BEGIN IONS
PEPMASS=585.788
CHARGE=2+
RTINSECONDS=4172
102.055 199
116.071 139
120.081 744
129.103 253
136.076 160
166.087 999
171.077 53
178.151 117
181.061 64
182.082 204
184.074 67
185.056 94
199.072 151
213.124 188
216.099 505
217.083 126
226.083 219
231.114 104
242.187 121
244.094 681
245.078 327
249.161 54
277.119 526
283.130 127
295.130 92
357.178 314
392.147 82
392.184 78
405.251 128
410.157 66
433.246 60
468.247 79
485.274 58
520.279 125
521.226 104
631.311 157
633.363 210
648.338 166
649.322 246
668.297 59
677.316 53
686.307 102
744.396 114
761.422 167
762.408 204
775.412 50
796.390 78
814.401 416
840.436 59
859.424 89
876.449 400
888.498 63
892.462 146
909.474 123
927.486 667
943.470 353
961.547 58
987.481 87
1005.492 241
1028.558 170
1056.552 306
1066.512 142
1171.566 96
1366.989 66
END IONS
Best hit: NELKYLDEF
Conf.: 99%
PTMs: none; Protein: Unconventional myosin-IXb (MYO9B, Q13459); Protein positions: 1509-1517; Species: Homo sapiens; Stretches of unproven order: N1-E2
Explained peaks:
ion	m/z
imm(E)	102.055
imm(F)	120.081
imm(Y)	136.076
y1	166.087
a2	216.099
int DE-CO	217.083
b2-H2O	226.083
int LK	242.187
b2	244.094
int DE	245.078
y2-H2O	277.119
y2	295.130
b3	357.178
y3-H2O	392.147
int YLD	392.184
int LKY	405.251
y3	410.157
b4-NH3	468.247
b4	485.274
int KYLD	520.279
int YLDE	521.226
b5-NH3	631.311
b5	648.338
y5-H2O	668.297
y5	686.307
b6-NH3	744.396
b6	761.422
y6-H2O	796.390
y6	814.401
b7-NH3	859.424
b7	876.449
y7-H2O	909.474
y7	927.486
b8-H2O	987.481
b8	1005.492

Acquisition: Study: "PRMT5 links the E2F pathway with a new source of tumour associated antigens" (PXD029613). Organism: Homo sapiens. Conditions of this sample: strain: HCT116; material: colon cancer cells. The workflow contained no protease digestion step. MS instrument: Orbitrap Fusion Lumos.